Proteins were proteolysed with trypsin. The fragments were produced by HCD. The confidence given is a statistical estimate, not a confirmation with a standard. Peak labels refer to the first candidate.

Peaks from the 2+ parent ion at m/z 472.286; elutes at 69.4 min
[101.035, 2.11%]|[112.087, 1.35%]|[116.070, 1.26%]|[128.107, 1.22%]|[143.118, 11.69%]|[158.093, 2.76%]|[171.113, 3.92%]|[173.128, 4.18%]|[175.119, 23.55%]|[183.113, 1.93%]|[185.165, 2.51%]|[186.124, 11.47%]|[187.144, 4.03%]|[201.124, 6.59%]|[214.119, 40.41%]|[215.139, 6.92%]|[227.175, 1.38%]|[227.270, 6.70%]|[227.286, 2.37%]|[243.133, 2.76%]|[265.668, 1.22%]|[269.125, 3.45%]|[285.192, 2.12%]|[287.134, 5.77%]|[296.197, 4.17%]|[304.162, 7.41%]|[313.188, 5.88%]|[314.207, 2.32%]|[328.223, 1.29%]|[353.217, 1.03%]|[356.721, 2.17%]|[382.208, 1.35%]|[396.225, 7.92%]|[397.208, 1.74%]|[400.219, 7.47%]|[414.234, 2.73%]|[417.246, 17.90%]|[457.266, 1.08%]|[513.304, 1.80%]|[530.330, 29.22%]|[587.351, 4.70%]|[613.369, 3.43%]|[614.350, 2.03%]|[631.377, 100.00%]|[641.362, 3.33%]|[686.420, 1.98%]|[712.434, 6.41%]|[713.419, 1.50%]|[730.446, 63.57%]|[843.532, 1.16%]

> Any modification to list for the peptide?
Yes (carbamylation on the N-terminus).

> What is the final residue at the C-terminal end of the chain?
The residue is arginine (R).

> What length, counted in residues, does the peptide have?
8 residues long.

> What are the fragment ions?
{"b1": 101.035, "immonium R-17": 112.087, "y1-17": 158.093, "internal VT-28": 173.128, "y1": 175.119, "internal VT-18": 183.113, "a2": 186.124, "internal TL-28": 187.144, "internal VT": 201.124, "b2": 214.119, "internal TL": 215.139, "internal LL": 227.175, "internal LE": 243.133, "y4^2": 265.668, "a3": 285.192, "y2-17": 287.134, "internal IVT-18": 296.197, "y2": 304.162, "b3": 313.188, "internal IVT": 314.207, "internal TLL": 328.223, "y6-18^2": 356.721, "b4-18": 396.225, "y3-17": 400.219, "b4": 414.234, "y3": 417.246, "internal TLLE": 457.266, "y4-17": 513.304, "y4": 530.330, "y5-18": 613.369, "y5-17": 614.350, "y5": 631.377, "y6-18": 712.434, "y6-17": 713.419, "y6": 730.446, "y7": 843.532}

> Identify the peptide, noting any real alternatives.
(+43.01)-GIVTLLER
Assignment confidence: very likely

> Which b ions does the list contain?
b1, b2, b3 and b4.

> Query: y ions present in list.
y1, y2, y3, y4, y5, y6 and y7.